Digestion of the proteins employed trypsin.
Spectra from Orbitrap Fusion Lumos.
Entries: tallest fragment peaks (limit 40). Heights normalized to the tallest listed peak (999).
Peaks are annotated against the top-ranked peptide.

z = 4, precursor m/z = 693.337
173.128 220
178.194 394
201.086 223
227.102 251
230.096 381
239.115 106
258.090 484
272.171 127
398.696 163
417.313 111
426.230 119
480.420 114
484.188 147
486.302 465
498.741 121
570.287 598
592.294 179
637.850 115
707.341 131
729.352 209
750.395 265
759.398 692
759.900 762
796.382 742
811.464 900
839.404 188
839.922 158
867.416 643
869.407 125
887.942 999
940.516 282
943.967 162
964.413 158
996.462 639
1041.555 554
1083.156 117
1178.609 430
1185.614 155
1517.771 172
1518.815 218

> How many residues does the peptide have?
25 residues long.

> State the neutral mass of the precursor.
2769.319 Da. Working: subtract the proton mass 1.00728 from the m/z, then multiply by 4.

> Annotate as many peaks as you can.
486.30 y4
811.46 y7 +PVE
940.52 y8 +E
1041.56 y9 +T
1178.61 y10 +H
1517.77 y13 +PEL
759.40 y13^2
839.40 y14^2 +C[+57.0215]
887.94 y15^2 +P
592.29 y15^3
426.23 b4
570.29 b6 +SG
796.38 b8 +PE
398.70 b8^2
867.42 b9 +A
996.46 b10 +E
498.74 b10^2
637.85 y11-NH3^2
750.40 y13-H2O^2
201.09 internal EA
227.10 internal PE
230.10 internal PC[+57.0215]-CO
239.12 internal HT
258.09 internal PC[+57.0215]
484.19 internal EPC[+57.0215]P
759.90 y13^2 M+1

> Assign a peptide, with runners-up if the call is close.
KPEASGPEAEPC[+57.0215]PELHTEPVEPLTR
Assignment confidence: 99%
Other candidates: nothing close

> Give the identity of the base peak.
The m/z 887.942 peak is y15^2, meaning the last 15 residues (PCPELHTEPVEPLTR), charge 2+.

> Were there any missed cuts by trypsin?
No site was missed.

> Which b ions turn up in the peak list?
b4, b6, b8, b9 and b10.

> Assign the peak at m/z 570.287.
Ion: b6. m/z: 570.287. Corresponds to the first 6 residues (KPEASG), charge 1+.